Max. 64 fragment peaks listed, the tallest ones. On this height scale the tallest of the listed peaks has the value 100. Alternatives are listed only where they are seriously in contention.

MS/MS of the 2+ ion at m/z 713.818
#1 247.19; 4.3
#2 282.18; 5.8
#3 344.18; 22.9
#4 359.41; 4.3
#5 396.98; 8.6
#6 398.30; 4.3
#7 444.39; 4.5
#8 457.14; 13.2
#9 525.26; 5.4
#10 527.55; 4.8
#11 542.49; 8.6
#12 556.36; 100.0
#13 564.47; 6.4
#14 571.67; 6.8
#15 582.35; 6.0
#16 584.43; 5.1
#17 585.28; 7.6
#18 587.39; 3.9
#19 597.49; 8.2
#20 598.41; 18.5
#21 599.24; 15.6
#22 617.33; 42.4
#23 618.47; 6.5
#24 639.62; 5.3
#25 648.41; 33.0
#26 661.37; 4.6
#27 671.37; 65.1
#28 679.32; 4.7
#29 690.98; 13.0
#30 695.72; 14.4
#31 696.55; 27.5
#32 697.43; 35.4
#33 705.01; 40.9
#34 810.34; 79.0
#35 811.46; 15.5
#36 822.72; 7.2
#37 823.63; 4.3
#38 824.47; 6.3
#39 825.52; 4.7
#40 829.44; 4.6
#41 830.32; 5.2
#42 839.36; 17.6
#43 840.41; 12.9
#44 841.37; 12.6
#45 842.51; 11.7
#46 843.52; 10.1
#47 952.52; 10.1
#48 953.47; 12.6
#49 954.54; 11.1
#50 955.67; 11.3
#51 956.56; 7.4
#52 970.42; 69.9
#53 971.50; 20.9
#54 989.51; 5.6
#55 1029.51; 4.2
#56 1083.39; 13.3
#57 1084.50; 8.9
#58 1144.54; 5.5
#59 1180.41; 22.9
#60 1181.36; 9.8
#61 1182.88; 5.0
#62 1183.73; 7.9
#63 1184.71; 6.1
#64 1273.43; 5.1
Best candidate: DDILC[Carbamidomethyl]PDC[Carbamidomethyl]GK[Label:13C(6)]DI, probability 0.99
Molecular formula: C51[13C]6H93N15O23S2
Monoisotopic mass: 1425.6211 Da
Intensity explained: 47%
Cleavages seen: 7 of 11
Source protein: Four and a half LIM domains protein 2 (Fhl2, O70433)
Position in protein: 268-279
Protein's organism: Mus musculus
Assignments:
y2 247.19
y5 598.41
y7 810.34
y8 970.42
y9 1083.39
y9^2+ 542.49
b3 344.18
b4 457.14
b5 617.33
b7 829.44
b8 989.51
b10 1180.41
b11^2+ 648.41
y8-H2O 952.52
y8-NH3 953.47
precursor-H2O^2+ 705.01
b5 13C 618.47
y7 13C 811.46
y8 13C 971.50
y9 13C 1084.50
b10 13C 1181.36

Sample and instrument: The biological material was derived from Mus musculus. Conditions of this sample: strain: TtT/GF; material: cultured cells; silac mix: vehicle (light) and SB431542 TGFβ receptor I inhibitor (heavy); fraction: fraction 1. Enzymatic digestion was performed using trypsin. The instrument was LTQ Orbitrap. Fragment m/z values are accurate only to about 0.5.